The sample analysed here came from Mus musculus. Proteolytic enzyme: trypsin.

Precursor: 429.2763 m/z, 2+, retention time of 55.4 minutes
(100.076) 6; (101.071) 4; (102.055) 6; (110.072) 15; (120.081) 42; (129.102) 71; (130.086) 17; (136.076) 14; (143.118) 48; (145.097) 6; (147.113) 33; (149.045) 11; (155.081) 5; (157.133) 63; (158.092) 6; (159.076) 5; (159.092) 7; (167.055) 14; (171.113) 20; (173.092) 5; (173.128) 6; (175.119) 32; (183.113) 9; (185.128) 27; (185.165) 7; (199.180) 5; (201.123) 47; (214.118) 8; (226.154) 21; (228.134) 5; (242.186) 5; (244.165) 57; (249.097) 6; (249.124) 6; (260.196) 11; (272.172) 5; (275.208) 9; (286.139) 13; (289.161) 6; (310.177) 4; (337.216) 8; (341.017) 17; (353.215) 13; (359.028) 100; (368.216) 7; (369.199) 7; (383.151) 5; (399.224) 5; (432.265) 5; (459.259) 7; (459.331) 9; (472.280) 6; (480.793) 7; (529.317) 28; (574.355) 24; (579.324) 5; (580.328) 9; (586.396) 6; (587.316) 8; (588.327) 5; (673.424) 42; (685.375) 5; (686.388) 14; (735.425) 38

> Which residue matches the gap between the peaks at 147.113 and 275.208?
Gap 128.095: lysine (K), residue mass 128.095.

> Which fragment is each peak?
mz,ion
129.102,y1-H2O
130.086,y1-NH3
147.113,y1
157.133,a2
185.128,b2
275.208,y2
286.139,internal VDA
337.216,y6++
399.224,b4
459.331,y4
574.355,y5
673.424,y6

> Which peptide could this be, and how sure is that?
ALVDALKK
How sure: very strong

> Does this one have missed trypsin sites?
It contains 1, located after K7.

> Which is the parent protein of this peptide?
Antiviral innate immune response receptor RIG-I (Rigi, Q6Q899), residues 639 to 646.

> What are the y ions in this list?
y1, y2, y4, y5 and y6.

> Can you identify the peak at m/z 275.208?
The annotation at m/z 275.208 is y2, which stands for the last 2 residues (KK), charge 1+.